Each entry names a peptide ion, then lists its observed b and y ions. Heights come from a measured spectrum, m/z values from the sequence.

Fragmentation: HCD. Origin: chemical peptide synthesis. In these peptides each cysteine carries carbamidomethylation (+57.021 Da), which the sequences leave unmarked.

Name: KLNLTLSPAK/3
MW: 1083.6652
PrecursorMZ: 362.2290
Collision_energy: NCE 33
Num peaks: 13
147.1128 549 y1
158.1050 110 y3++
201.6210 50 y4++
218.1499 360 y2
242.1863 50 b2
315.2027 999 y3
356.2292 310 b3
402.2347 589 y4
469.3133 220 b4
515.3188 230 y5
570.3610 90 b5
616.3665 40 y6
683.4450 20 b6

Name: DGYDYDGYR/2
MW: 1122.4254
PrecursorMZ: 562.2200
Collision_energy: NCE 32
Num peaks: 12
173.0557 90 b2
175.1190 100 y1
336.1190 100 b3
338.1823 20 y2
395.2037 569 y3
451.1460 90 b4
476.1958 20 y7++
510.2307 330 y4
673.2940 619 y5
788.3210 999 y6
951.3843 100 y7
1008.4058 20 y8

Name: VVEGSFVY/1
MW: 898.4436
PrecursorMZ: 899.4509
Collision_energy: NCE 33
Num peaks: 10
182.0812 110 y1
199.1441 999 b2
281.1496 300 y2
328.1867 300 b3
385.2082 230 b4
428.2180 60 y3
472.2402 579 b5
619.3086 659 b6
701.3141 30 y6
718.3770 80 b7

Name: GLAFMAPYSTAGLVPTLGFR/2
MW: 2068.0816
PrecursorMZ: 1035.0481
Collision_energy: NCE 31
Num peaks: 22
171.1128 100 b2
175.1190 60 y1
242.1499 310 b3
322.1874 10 y2
379.2088 80 y3
389.2183 110 b4
520.2588 100 b5
591.2960 100 b6
593.3406 20 y5
690.3933 719 y6
739.9037 70 y14++
775.4223 30 y15++
789.4617 210 y7
902.5458 50 y8
959.5673 280 y9
1030.6044 180 y10
1131.6521 140 y11
1218.6841 170 y12
1381.7474 70 y13
1478.8002 999 y14
1549.8373 190 y15
1680.8778 60 y16

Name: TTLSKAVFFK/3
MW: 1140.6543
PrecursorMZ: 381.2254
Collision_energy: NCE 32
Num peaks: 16
147.1128 799 y1
203.1026 410 b2
221.1284 20 y3++
270.6627 60 y4++
294.1812 969 y2
370.2287 210 y6++
413.7447 450 y7++
441.2496 999 y3
470.2867 230 y8++
498.2816 20 b9++
520.8106 80 y9++
540.3181 440 y4
602.3508 40 b6
611.3552 919 y5
739.4501 280 y6
826.4822 669 y7

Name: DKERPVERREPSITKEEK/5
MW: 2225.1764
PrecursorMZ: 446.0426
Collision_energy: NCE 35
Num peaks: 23
147.1128 999 y1
244.1292 143 b2
265.1401 143 b4++
267.1501 71 y4++
276.1554 428 y2
317.6740 285 y5++
389.5511 71 b9+++
405.1980 428 y3
432.5653 500 b10+++
458.2563 143 y11+++
466.2584 214 y8++
493.9269 642 b12+++
501.2705 71 y12+++
505.7725 71 b8++
531.6216 285 b13+++
533.2930 428 y4
534.2933 143 y13+++
565.3042 714 b14+++
566.6442 143 y14+++
608.0025 714 b15+++
634.3406 214 y5
651.0167 71 b16+++
854.4366 71 b7

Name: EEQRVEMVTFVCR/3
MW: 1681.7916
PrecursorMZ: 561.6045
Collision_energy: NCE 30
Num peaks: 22
175.1190 100 y1
259.0925 20 b2
291.1469 40 y4++
335.1496 130 y2
341.6707 50 y5++
386.1852 30 b6++
434.2180 599 y3
451.7055 30 b7++
543.2521 70 b4
551.7635 10 b9++
581.2864 509 y4
642.3206 40 b5
648.8312 30 y10++
682.3341 999 y5
712.8605 130 y11++
771.3632 290 b6
777.3818 40 y12++
781.4025 180 y6
902.4036 310 b7
912.4430 90 y7
1001.4720 100 b8
1102.5198 20 b9

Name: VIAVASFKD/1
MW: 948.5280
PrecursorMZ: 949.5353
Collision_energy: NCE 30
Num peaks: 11
213.1598 310 b2
262.1397 410 y2
284.1969 999 b3
383.2653 330 b4
409.2082 290 y3
454.3024 170 b5
496.2402 500 y4
541.3344 120 b6
567.2773 659 y5
666.3457 230 y6
737.3828 300 y7

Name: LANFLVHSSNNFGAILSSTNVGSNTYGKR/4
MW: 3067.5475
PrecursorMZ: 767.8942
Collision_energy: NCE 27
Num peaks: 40
175.1190 103 y1
185.1284 258 b2
299.1714 86 b3
446.2398 69 b4
542.2827 52 b10++
559.3239 52 b5
598.8046 86 y11++
599.3042 241 b11++
642.3206 241 y12++
672.8384 121 b12++
685.8366 810 y13++
701.3491 121 b13++
736.8677 172 b14++
742.3786 982 y14++
793.4097 69 b15++
798.9207 517 y15++
804.3948 86 y23+++
825.4213 103 y7
834.4392 241 y16++
837.4176 86 y24+++
862.9500 999 y17++
875.1123 69 y25+++
882.4428 534 y8
924.1351 121 y26+++
936.4841 138 y18++
936.9838 121 b18++
962.1494 293 y27+++
981.5112 52 y9
985.8284 138 y28+++
1044.5291 69 b20++
1083.5582 86 b10
1095.5542 103 y10
1137.5591 52 y22++
1196.6018 86 y11
1197.6011 190 b11
1206.0885 103 y23++
1283.6339 103 y12
1370.6659 138 y13
1401.6909 86 b13
1472.7281 121 b14

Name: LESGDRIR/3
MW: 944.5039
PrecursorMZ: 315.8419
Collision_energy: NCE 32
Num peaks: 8
175.1190 509 y1
222.6557 529 y3++
280.1692 50 y4++
288.2030 210 y2
308.6799 120 y5++
352.1959 999 y6++
416.7172 639 y7++
444.3041 40 y3

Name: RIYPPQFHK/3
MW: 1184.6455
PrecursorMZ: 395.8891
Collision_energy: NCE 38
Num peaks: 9
147.1128 170 y1
270.1924 420 b2
284.1717 200 y2
431.2401 90 y3
433.2558 999 b3
530.3085 20 b4
559.2987 30 y4
656.3515 110 y5
753.4042 20 y6

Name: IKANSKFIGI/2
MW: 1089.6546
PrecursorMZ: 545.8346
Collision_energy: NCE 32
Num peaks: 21
132.1019 110 y1
189.1234 290 y2
242.1863 260 b2
302.2074 60 y3
313.2234 100 b3
395.2345 130 b7++
427.2664 30 b4
449.2758 30 y4
451.7766 110 b8++
480.2873 60 b9++
489.2926 999 y9++
514.2984 50 b5
577.3708 90 y5
642.3933 100 b6
664.4028 110 y6
778.4457 140 y7
789.4617 230 b7
849.4828 539 y8
902.5458 90 b8
959.5673 40 b9
977.5778 100 y9

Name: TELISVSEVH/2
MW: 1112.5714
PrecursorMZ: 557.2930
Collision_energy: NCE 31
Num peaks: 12
156.0768 240 y1
231.0975 999 b2
255.1452 150 y2
344.1816 529 b3
384.1878 40 y3
442.2478 10 y8++
457.2657 40 b4
471.2198 170 y4
570.2882 110 y5
657.3203 629 y6
770.4043 290 y7
883.4883 240 y8

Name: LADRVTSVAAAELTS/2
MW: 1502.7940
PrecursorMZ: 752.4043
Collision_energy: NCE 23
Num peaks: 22
185.1284 20 b2
207.0975 250 y2
320.1816 120 y3
449.2242 80 y4
457.2587 40 b9++
492.7773 220 b10++
520.2613 100 y5
528.2958 330 b11++
555.3250 30 b5
591.2985 70 y6
592.8171 999 b12++
649.3591 370 b13++
656.3726 70 b6
662.3356 80 y7
699.8830 709 b14++
743.4046 500 b7
761.4039 20 y8
842.4730 230 b8
913.5101 200 b9
1055.5844 170 b11
1184.6270 370 b12
1297.7111 160 b13